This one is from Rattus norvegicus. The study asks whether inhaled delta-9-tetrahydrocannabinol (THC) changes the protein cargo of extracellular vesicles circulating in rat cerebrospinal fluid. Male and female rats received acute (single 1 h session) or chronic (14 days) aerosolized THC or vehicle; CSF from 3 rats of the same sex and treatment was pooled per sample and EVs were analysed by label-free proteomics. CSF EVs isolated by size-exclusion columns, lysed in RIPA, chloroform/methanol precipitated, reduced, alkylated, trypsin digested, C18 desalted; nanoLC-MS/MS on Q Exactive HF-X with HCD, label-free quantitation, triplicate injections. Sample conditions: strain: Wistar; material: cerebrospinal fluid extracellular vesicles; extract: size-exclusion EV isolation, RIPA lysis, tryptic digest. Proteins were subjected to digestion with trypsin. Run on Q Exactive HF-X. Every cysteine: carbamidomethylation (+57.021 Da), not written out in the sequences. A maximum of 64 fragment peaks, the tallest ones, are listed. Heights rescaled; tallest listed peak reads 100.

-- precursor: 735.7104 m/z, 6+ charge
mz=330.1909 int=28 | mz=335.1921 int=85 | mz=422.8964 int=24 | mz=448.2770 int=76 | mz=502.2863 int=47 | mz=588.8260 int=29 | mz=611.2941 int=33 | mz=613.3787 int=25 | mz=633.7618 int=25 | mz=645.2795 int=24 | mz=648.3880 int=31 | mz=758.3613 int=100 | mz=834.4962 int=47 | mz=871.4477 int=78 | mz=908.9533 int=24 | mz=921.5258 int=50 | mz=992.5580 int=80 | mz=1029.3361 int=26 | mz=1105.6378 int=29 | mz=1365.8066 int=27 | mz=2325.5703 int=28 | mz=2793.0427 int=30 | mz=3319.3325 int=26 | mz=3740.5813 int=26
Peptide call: FLSHCLLVTLACHHPGDFTPAMHASLDKFLASVSTVLTSK 90%
Chemical formula: C198H310N52O56S3
Theoretical neutral mass: 4408.2170 Da
Bonds covered: 10 of 39
Annotation:
335.1921  y3
448.2770  y4
645.2795  b5
648.3880  y6
758.3613  b6
834.4962  y8
871.4477  b7
921.5258  y9
992.5580  y10
1105.6378  y11